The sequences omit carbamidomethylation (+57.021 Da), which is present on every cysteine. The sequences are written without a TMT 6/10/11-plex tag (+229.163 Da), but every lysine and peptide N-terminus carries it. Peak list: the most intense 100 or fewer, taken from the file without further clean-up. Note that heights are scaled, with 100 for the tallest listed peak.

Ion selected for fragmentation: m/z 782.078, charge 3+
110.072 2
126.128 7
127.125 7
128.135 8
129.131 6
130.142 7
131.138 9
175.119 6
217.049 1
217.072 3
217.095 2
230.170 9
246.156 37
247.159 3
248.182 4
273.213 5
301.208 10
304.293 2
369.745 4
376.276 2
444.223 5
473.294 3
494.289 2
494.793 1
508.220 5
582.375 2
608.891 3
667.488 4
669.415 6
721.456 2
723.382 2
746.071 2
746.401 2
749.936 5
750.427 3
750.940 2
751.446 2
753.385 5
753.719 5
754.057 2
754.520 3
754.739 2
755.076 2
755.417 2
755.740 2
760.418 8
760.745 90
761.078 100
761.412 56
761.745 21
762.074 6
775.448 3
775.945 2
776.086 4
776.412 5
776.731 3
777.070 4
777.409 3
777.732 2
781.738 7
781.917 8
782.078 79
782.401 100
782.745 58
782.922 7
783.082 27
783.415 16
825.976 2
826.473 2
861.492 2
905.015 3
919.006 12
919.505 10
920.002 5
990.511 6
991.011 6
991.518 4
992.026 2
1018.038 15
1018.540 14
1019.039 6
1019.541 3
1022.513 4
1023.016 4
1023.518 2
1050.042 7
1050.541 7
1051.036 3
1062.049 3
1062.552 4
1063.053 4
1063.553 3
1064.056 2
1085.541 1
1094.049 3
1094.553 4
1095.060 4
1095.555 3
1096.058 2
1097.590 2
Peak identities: {"175.119": "y1", "246.156": "y2", "508.220": "y4", "1022.513": "y20^2", "301.208": "b1", "582.375": "b4", "369.745": "b5^2", "775.448": "b14^2", "825.976": "b15^2", "861.492": "b16^2", "919.006": "b17^2", "1050.042": "b19^2", "444.223": "y4-CH4SO", "990.511": "y20-CH4SO^2", "721.456": "b5-NH3", "273.213": "a1", "760.745": "precursor-CH4SO^3", "782.078": "precursor^3", "230.170": "whole tag", "126.128": "reporter ion", "127.125": "reporter ion", "128.135": "reporter ion", "129.131": "reporter ion", "130.142": "reporter ion", "131.138": "reporter ion", "247.159": "y2 M+1", "761.078": "precursor-CH4SO^3 M+1", "761.412": "precursor-CH4SO^3 M+2", "761.745": "precursor-CH4SO^3 M+3", "775.945": "b14^2 M+1", "826.473": "b15^2 M+1", "919.505": "b17^2 M+1", "920.002": "b17^2 M+2", "991.011": "y20-CH4SO^2 M+1", "991.518": "y20-CH4SO^2 M+2", "992.026": "y20-CH4SO^2 M+3", "1023.016": "y20^2 M+1", "1023.518": "y20^2 M+2", "1050.541": "b19^2 M+1", "1051.036": "b19^2 M+2"}
Peptide: APAIRPGGTLGLSETADM[+15.9949]DAR
Probability correct: 0.99
Other possibilities: -
Modified residues: oxidation on M18; Molecular formula: C95[13C]4H167N28[15N]O34S; Explained intensity: 58%; Bond coverage: 9 of 20; Protein match: Tankyrase 1 binding protein 1 (Tnks1bp1, D3ZF26); Position in protein: 1561-1581; Taxon: Rattus norvegicus; Residues whose order the peaks leave open: P2-I4, P6-E14, M18-D19

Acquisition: organism=Rattus norvegicus. Sample details: material: adenohypophysis; multiplexed conditions: negative control and GnRH (gonadorelin) treated. The protease used was trypsin. Fragmentation: HCD; instrument: Q Exactive HF.